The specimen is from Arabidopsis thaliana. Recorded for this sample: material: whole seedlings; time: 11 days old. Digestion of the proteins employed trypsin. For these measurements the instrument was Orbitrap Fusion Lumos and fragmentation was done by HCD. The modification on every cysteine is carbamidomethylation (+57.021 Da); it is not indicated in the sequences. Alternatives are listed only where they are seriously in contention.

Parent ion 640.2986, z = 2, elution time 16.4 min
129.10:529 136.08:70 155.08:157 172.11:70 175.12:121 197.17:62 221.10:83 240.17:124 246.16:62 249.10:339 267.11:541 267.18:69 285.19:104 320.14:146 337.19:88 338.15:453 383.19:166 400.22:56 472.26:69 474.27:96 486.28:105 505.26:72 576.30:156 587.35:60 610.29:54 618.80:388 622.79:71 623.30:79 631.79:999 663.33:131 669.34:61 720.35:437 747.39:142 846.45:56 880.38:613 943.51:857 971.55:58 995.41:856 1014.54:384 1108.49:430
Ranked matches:
1. (carb)-KIDCGSACVAR: highly likely
Modifications: carbamylation on the N-terminus | Calculated monoisotopic mass: 1278.5809 Da | Precursor mass error: +1.4 ppm | Explained intensity: 46% | Bonds covered: 9 of 10 | Precursor neutral mass: 1278.583 Da
Marked peaks:
129.10 529 n/a
136.08 70 n/a
155.08 157 n/a
172.11 70 b1
175.12 121 y1
197.17 62 n/a
221.10 83 n/a
240.17 124 n/a
246.16 62 y2
249.10 339 n/a
267.11 541 n/a
267.18 69 b2-H2O
285.19 104 b2
320.14 146 n/a
337.19 88 n/a
338.15 453 n/a
383.19 166 b3-NH3
400.22 56 b3
472.26 69 n/a
474.27 96 n/a
486.28 105 n/a
505.26 72 y4
576.30 156 y5
587.35 60 n/a
610.29 54 n/a
618.80 388 n/a
622.79 71 n/a
623.30 79 n/a
631.79 999 precursor-NH3^2
663.33 131 y6
669.34 61 n/a
720.35 437 y7
747.39 142 n/a
846.45 56 n/a
880.38 613 y8
943.51 857 n/a
971.55 58 n/a
995.41 856 y9
1014.54 384 n/a
1108.49 430 y10